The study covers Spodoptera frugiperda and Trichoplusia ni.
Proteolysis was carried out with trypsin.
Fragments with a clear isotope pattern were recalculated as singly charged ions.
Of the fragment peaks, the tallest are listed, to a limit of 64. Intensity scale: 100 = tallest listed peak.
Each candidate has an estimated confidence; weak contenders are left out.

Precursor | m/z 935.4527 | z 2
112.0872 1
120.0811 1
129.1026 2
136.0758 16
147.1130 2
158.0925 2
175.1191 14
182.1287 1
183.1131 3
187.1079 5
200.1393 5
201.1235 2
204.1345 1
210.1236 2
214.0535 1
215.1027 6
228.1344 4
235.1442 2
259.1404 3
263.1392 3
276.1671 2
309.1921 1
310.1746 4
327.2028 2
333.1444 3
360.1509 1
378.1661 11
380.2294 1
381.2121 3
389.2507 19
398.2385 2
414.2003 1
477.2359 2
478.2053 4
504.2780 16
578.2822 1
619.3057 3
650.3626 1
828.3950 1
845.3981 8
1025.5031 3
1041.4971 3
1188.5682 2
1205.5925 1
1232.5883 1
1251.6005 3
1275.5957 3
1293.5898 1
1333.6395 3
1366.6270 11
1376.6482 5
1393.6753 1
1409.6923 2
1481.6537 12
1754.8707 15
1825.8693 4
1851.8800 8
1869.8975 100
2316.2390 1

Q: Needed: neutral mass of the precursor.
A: A neutral mass of 1868.891 Da follows from (m/z − 1.00728) × 2.

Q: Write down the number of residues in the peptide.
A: 16 residues in total.

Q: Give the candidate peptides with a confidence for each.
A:
#1 DVYVTSFGRPEDDITR | 99%

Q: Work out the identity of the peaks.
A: 112.0872: imm. R-NH3 | 120.0811: imm. F | 136.0758: imm. Y | 158.0925: y1-NH3 | 175.1191: y1 | 183.1131: internal VT-H2O | 187.1079: a2 | 201.1235: internal VT | 215.1027: b2 | 235.1442: internal VY-CO | 259.1404: y2-NH3 | 263.1392: internal VY | 276.1671: y2 | 378.1661: b3 | 389.2507: y3 | 477.2359: b4 | 504.2780: y4 | 578.2822: b5 | 619.3057: y5 | 845.3981: y7 | 1025.5031: b9 | 1041.4971: y9-NH3 | 1188.5682: y10-NH3 | 1205.5925: y10 | 1251.6005: b11 | 1275.5957: y11-NH3 | 1366.6270: b12 | 1376.6482: y12-NH3 | 1393.6753: y12 | 1481.6537: b13 | 1754.8707: y15 | 1869.8975: precursor